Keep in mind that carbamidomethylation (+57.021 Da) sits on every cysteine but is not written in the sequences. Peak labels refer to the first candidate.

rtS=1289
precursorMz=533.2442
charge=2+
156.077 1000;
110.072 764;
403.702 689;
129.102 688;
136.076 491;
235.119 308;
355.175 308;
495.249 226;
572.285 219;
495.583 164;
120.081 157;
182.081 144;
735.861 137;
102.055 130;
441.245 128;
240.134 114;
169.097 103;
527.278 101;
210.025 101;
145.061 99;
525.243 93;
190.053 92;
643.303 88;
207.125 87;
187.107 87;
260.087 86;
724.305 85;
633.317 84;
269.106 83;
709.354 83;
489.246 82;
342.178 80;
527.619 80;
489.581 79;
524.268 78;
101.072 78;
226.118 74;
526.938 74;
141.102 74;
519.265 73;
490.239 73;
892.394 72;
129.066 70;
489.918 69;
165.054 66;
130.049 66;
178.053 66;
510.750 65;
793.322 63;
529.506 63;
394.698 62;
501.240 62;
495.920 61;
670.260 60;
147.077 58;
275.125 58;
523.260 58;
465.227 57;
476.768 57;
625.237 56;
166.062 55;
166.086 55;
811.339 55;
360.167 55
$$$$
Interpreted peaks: 156.08 = y1 +H, 342.18 = y3 +SV, 441.25 = y4 +V, 572.29 = y5 +M, 355.18 = y6^2+ +H, 403.70 = y7^2+ +P, 145.06 = b2 +SG, 260.09 = b3 +D, 625.24 = b6 +PHM, 724.31 = b7 +V, 811.34 = b8 +S, 394.70 = y7-H2O^2+, 793.32 = b8-H2O, 892.39 = b9-H2O, 169.10 = internal VS-H2O, 187.11 = internal VS, 207.13 = internal PH-CO, 235.12 = internal PH, 269.11 = internal HM, 465.23 = internal PHMV, 110.07 = imm(H)
Suggested sequence: SGDPHMVSVH
Confidence in the match: 99%
Modifications: none | Calculated monoisotopic mass: 1064.4709 Da | Intensity explained: 49% | Bond coverage: 8 of 9 | Protein: AP-3 complex subunit beta-2 (AP3B2, Q13367) | Position in protein: 883-892 | Peptide ends: one end was not made by the enzyme

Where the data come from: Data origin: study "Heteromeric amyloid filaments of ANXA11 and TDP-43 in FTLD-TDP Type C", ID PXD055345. Sampled organism(s): Homo sapiens. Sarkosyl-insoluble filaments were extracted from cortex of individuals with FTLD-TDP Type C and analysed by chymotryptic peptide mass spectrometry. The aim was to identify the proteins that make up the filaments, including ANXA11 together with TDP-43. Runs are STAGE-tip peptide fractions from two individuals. Sample conditions: material: prefrontal cortex, sarkosyl-insoluble filament extract; clinical group: FTLD-TDP type C; extract: sarkosyl-insoluble, chymotrypsin digest; fraction: 1. Peptides were produced with chymotrypsin as the protease. Instrument = Q Exactive Plus; fragmentation = HCD.